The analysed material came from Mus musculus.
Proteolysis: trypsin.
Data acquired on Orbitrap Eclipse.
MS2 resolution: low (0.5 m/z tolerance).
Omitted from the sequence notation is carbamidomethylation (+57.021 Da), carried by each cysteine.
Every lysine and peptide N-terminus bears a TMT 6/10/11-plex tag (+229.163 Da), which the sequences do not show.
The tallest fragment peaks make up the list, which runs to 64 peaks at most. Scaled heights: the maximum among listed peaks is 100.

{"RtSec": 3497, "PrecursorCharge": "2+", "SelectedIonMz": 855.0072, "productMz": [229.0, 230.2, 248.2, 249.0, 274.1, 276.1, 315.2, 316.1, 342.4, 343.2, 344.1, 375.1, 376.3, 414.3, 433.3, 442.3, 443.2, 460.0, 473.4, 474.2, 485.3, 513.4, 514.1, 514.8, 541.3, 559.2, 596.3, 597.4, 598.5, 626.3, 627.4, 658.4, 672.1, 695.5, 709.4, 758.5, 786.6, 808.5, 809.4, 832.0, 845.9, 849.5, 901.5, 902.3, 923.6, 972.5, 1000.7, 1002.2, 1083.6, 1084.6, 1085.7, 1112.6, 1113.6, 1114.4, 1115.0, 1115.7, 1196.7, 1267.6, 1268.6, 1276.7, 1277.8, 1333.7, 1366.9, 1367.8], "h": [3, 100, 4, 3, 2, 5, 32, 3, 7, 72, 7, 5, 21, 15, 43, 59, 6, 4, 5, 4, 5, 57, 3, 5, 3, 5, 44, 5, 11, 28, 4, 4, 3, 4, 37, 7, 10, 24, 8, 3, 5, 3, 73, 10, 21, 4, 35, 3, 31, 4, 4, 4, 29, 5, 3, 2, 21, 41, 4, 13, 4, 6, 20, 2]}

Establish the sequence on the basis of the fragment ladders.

A precursor at m/z 855.0072 with charge 2+ means a neutral mass of 1708.000 Da.

y ladder, starting at 19.018 for water plus a proton, read from the C-terminus:
y1 376.3: +357.3 = K(+229.16)
y2 433.3: +57.0 = G
y3 596.3: +163.0 = Y
y4 709.4: +113.1 = L/I
y5 808.5: +99.1 = V
y6 923.6: +115.1 = D
y7 1083.6: +160.0 = C(+57.02)
y8 1196.7: +113.1 = L/I
y9 1267.6: +70.9 = A
y10 1366.9: +99.3 = V
Subtracting the last y ion from MH+: 342.1 = L/I with the terminal +229.16

b ladder from the N-terminus, baseline proton = 1.007:
b1 343.2: +342.2 = L/I with the terminal +229.16
b2 442.3: +99.1 = V
b3 513.4: +71.1 = A
b4 626.3: +112.9 = L/I
b5 786.6: +160.3 = C(+57.02)
b6 901.5: +114.9 = D
b7 1000.7: +99.2 = V
b8 1113.6: +112.9 = L/I
b9 1276.7: +163.1 = Y
b10 1333.7: +57.0 = G
Final b -> MH+ less water: 357.3 = K(+229.16)

The matching sequence is LVALCDVLYGK, which has a calculated mass of 1708.000 Da. Note that the steps do not separate L from I.

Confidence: very high
Ions assigned: 315.2 (a1), 343.2 (b1), 376.3 (y1), 414.3 (a2), 433.3 (y2), 442.3 (b2), 443.2 (b2 iso1), 485.3 (a3), 513.4 (b3), 596.3 (y3), 597.4 (y3 iso1), 598.5 (a4), 626.3 (b4), 627.4 (b4 iso1), 709.4 (y4), 758.5 (a5), 786.6 (b5), 808.5 (y5), 809.4 (y5 iso1), 901.5 (b6), 902.3 (b6 iso1), 923.6 (y6), 972.5 (a7), 1000.7 (b7), 1083.6 (y7), 1084.6 (y7 iso1), 1113.6 (b8), 1196.7 (y8), 1267.6 (y9), 1268.6 (y9 iso1), 1276.7 (b9), 1277.8 (b9 iso1), 1333.7 (b10), 1366.9 (y10), 1367.8 (y10 iso1)